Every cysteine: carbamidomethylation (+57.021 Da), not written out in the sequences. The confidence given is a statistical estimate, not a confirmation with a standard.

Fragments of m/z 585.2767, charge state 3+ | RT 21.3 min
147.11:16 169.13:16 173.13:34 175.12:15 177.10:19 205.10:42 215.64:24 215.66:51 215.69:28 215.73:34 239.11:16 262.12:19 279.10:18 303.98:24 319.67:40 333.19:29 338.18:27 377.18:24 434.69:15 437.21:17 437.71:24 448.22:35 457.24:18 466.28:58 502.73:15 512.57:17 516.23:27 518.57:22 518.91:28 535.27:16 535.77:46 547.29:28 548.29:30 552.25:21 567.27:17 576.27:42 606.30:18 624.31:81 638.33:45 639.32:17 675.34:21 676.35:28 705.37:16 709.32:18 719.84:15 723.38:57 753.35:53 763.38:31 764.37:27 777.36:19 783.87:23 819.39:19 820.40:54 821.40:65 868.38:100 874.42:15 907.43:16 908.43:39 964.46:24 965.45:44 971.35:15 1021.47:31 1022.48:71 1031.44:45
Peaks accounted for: 147.11 [y1]; 466.28 [y3]; 638.33 [y5]; 319.67 [y5^2+]; 753.35 [y6]; 377.18 [y6^2+]; 868.38 [y7]; 434.69 [y7^2+]; 1031.44 [y8]; 516.23 [y8^2+]; 777.36 [y13^2+]; 518.57 [y13^3+]; 552.25 [y14^3+]; 338.18 [b3]; 624.31 [b6]; 723.38 [b7]; 606.30 [b6-H2O]; 705.37 [b7-H2O]; 173.13 [a2]; 518.91 [y13^3+ iso1]
Sequence: VTHTGQVYDDGDYRK
Certainty: 0.99
Mods: none
Monoisotopic mass: 1752.8067 Da
Explained intensity: 38%
Bond coverage: 10 of 14
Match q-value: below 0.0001
Source protein: NADH dehydrogenase [ubiquinone] iron-sulfur protein 6, mitochondrial (NDUFS6, P23934)
Position in protein: 39-53
Order not shown by the fragments: T4-Q6, G11-D12, Y13-R14
Further peaks fit a co-eluting peptide: FGGSGSQVDSAR [z=2] - 175.12 [y1]; 205.10 [b2]; 262.12 [b3]; 333.19 [y3]; 448.22 [y4]; 547.29 [y5]; 675.34 [y6]

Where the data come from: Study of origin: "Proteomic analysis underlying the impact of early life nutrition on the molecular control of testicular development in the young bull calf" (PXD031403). Taxon: Bos taurus. Experimental condition: material: testes parenchyma. The digestion used trypsin. The instrument in this experiment was Q Exactive; ions were fragmented by HCD.